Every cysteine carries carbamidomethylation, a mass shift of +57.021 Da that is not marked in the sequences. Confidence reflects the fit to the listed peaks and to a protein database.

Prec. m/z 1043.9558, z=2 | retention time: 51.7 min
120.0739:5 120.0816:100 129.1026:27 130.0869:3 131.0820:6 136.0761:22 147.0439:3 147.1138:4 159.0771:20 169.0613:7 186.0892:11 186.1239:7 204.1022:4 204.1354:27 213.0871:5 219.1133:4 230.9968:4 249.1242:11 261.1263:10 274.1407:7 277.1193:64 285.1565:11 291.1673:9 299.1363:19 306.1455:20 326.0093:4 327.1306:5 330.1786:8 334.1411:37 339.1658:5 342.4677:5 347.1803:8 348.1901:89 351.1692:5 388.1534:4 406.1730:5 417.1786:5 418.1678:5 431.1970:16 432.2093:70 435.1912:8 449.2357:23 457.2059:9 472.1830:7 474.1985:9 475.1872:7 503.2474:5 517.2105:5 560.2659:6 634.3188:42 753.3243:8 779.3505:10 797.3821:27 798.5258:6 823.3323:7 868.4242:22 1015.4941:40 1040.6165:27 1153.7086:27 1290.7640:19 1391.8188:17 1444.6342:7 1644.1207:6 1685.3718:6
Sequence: SCMSGYN[+0.9840]GTIFAYGQTGSGK
Confidence: 65%
Alternatives: SCMSGYNGTIFAYGQTGSGK via the M+1 peak, 25%
Deamidation and a 13C precursor both add about 1 Da.
Neutral mass: 2085.897 Da
Matched peaks under the best match: imm(F) 120.0816; y(1)-H2O 129.1026; y(1)-NH3 130.0869; internal GT-CO 131.0820; imm(Y) 136.0761; y(1) 147.1138; internal GT 159.0771; internal GQ 186.0892; y(2)-H2O 186.1239; y(2) 204.1354; internal FA 219.1133; y(3)-NH3 274.1407; y(3) 291.1673; y(4)-H2O 330.1786; y(4) 348.1901; y(5)-NH3 432.2093; y(5) 449.2357; y(6)-NH3 560.2659; y(7) 634.3188; y(8) 797.3821; y(9) 868.4242; y(10) 1015.4941
Probably co-isolated: GVQIVEATHLNQGAVILLGR (2+), giving b(3) 285.1565; y(8) 798.5258; y(11) 1153.7086; y(12) 1290.7640; y(13) 1391.8188

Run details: This one is from Homo sapiens. These are HCD spectra.